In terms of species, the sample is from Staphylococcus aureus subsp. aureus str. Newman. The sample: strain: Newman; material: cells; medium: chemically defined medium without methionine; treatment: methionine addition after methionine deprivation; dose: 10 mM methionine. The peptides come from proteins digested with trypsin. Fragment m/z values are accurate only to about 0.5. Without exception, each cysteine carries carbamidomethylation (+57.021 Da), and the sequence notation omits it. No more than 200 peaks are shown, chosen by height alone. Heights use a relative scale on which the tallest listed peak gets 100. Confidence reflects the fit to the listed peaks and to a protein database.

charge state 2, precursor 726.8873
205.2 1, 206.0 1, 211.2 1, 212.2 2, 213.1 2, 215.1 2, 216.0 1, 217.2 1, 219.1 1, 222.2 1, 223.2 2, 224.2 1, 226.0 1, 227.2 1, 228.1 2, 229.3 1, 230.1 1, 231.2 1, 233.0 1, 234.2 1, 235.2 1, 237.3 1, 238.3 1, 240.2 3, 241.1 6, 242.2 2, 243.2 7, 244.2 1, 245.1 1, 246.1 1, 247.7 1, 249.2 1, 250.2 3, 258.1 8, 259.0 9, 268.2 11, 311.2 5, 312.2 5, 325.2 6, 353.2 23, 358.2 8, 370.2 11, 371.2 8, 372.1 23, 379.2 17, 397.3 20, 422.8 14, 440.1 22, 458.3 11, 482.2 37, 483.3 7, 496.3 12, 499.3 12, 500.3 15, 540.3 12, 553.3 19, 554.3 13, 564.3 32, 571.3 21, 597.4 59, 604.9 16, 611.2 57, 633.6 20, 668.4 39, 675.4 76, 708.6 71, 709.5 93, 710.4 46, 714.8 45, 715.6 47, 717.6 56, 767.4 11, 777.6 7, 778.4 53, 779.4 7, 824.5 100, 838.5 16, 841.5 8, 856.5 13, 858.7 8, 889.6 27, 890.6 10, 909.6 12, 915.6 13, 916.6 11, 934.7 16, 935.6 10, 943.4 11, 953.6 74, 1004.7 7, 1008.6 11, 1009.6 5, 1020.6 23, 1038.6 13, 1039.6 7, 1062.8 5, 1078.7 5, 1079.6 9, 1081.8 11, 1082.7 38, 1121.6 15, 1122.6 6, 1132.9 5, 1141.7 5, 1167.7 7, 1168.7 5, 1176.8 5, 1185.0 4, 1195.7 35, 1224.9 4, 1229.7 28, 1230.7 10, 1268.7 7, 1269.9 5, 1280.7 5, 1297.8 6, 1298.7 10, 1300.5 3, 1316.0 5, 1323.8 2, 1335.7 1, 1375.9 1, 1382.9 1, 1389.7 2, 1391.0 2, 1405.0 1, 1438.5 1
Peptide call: EQLEEVGATVEIK[Label:13C(6)15N(2)] 0.50; or EQLEEVGATVELK[Label:13C(6)15N(2)] 0.50
Leucine and isoleucine cannot be told apart here.
Interpreted peaks (best match): b2-H2O+ at 240.2 | b2-NH3+ at 241.1 | y2-H2O+ at 250.2 | b2+ at 258.1 | y2+ at 268.2 | b3-H2O+ at 353.2 | b3+ at 371.2 | y3-H2O+ at 379.2 | y3+ at 397.3 | b4-H2O+ at 482.2 | y4+ at 496.3 | b4+ at 500.3 | y5+ at 597.4 | b5-H2O+ at 611.2 | y6+ at 668.4 | parent-H2O++ at 717.6 | b7-H2O+ at 767.4 | y8+ at 824.5 | b8-H2O+ at 838.5 | b8+ at 856.5 | y9+ at 953.6 | b10-H2O+ at 1038.6 | y10+ at 1082.7 | b11-H2O+ at 1167.7 | y11+ at 1195.7 | b12-H2O+ at 1280.7 | b12+ at 1298.7 | y12+ at 1323.8